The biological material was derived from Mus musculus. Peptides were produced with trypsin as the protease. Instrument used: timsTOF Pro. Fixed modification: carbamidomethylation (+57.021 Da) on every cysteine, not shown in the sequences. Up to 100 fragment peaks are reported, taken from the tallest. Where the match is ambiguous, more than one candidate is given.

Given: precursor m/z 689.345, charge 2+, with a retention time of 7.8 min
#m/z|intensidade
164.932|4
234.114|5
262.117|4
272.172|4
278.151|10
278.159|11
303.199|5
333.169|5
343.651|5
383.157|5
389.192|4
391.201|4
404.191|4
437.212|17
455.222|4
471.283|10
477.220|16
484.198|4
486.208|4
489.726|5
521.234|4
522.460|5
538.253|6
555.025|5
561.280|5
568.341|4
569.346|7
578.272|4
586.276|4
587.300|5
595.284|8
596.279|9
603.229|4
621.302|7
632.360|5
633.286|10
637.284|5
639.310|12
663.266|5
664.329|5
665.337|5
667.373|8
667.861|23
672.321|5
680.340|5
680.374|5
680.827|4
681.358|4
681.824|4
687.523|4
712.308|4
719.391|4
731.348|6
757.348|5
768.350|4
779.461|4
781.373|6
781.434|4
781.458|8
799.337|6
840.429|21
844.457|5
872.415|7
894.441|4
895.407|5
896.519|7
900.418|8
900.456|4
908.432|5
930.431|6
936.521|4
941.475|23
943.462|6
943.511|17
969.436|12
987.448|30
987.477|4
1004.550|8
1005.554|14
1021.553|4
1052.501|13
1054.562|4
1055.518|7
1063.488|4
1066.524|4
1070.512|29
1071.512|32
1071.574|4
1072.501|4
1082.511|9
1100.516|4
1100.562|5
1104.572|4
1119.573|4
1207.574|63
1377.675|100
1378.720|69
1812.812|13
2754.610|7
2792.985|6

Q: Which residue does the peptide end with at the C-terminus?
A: K, lysine.

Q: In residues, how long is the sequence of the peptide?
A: Peptide length = 12 residues.

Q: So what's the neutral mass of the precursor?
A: First m/z − 1.00728, then × 2: 1376.675 Da.

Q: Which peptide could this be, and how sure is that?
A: GIHETTFNSIMK
Chance of being right: 99%

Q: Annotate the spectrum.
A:
  278.15 y_2
  437.21 b_4
  538.25 b_5
  595.28 y_10-H2O^2+
  621.30 b_6-H2O
  639.31 b_6
  680.34 precursor-H2O^2+
  680.83 precursor-NH3^2+
  840.43 y_7
  900.42 b_8
  941.48 y_8
  969.44 b_9-H2O
  987.45 b_9
  1052.50 y_9-H2O
  1070.51 y_9
  1071.51 y_9 isotope
  1082.51 b_10-H2O
  1100.52 b_10
  1207.57 y_10
  1377.68 precursor

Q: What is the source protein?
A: Actin, cytoplasmic 2 (Actg1, P63260), residues 273 to 284; the same sequence is also encoded elsewhere (other genes: 2).

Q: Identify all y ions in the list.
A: y2, y7, y8, y9 and y10.